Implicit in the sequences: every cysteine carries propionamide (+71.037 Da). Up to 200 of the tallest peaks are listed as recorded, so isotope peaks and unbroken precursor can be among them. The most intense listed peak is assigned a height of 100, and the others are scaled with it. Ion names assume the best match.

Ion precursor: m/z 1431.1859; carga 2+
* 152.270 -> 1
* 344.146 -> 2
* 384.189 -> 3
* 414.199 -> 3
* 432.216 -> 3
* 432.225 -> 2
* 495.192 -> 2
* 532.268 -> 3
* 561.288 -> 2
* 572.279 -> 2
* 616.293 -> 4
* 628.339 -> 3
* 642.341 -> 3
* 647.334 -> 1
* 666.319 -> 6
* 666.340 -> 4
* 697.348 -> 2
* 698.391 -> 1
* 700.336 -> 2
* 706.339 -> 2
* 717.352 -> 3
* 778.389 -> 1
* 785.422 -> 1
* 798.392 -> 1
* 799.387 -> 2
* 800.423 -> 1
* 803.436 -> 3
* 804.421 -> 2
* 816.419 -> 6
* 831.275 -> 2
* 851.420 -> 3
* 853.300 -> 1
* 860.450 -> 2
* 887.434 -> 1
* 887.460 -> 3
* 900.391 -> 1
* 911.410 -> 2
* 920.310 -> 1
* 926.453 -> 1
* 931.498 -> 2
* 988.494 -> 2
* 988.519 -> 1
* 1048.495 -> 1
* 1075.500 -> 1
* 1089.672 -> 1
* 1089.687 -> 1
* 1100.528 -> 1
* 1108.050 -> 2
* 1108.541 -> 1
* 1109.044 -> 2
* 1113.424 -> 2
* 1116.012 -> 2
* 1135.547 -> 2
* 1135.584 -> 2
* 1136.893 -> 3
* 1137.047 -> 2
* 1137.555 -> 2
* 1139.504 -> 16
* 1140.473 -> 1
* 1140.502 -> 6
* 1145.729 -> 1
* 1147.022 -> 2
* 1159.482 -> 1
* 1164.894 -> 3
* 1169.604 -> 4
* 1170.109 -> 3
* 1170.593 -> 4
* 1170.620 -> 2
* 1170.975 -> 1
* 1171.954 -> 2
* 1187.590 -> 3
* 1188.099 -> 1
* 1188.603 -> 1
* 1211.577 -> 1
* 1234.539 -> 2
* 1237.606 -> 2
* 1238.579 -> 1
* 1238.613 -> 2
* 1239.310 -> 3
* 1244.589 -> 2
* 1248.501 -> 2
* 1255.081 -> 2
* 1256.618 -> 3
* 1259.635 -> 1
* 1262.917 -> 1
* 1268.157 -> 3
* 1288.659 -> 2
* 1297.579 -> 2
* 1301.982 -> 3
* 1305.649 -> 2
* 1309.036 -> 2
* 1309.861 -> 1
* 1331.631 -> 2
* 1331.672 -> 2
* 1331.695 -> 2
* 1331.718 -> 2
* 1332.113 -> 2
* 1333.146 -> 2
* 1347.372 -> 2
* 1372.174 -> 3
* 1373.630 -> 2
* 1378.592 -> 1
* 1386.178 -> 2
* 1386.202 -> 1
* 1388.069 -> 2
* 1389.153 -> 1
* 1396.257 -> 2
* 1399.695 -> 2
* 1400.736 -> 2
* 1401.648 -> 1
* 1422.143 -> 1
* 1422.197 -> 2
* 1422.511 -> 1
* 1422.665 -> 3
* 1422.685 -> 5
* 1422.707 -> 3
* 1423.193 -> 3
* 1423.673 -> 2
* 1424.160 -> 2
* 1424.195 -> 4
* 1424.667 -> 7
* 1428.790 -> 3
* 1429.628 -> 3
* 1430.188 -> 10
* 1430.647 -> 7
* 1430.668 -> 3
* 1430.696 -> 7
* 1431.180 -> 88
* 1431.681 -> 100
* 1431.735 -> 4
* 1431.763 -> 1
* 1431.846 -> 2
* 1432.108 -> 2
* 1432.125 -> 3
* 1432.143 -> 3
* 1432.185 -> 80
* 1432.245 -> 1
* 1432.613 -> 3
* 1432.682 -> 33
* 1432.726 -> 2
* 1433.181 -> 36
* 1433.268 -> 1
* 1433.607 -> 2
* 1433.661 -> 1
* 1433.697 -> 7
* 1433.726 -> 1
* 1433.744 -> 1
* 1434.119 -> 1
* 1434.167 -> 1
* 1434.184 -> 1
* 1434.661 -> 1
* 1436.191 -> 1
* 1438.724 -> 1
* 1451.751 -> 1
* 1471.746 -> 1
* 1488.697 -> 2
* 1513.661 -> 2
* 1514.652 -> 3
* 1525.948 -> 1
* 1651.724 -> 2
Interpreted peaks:
* 432.216 = y3 +QER
* 666.319 = y5 +SF
* 1139.504 = y9
* 1297.579 = y11 +SA
* 1137.047 = y20 2+
* 717.352 = b7
* 816.419 = b8 +V
* 887.434 = b9 +A
* 988.494 = b10 +T
* 1135.547 = b11 +F
* 561.288 = y4-H2O
* 798.392 = b8-H2O
* 799.387 = b8-NH3
* 1331.695 = b13-H2O
* 1422.197 = precursor-H2O 2+
* 1422.665 = precursor-NH3 2+
* 1431.180 = precursor 2+
* 1137.555 = y20 2+ isotope
* 1140.502 = y9 isotope
* 1431.681 = precursor 2+ isotope
Candidate: SLSSDVQVATFTLTNSAPM(+15.99)TQSFQER
Confidence in the match: low
Alternative assignments: SLSSDVQVATFTLTNSAP(+15.99)MTQSFQER (very low)

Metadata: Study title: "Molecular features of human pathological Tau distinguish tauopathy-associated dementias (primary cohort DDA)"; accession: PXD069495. Taxon: Homo sapiens. Sample details: material: cerebral cortex; clinical group: chronic traumatic encephalopathy; extract: sarkosyl-insoluble fraction. The proteins were cleaved with trypsin. Recorded on timsTOF Pro.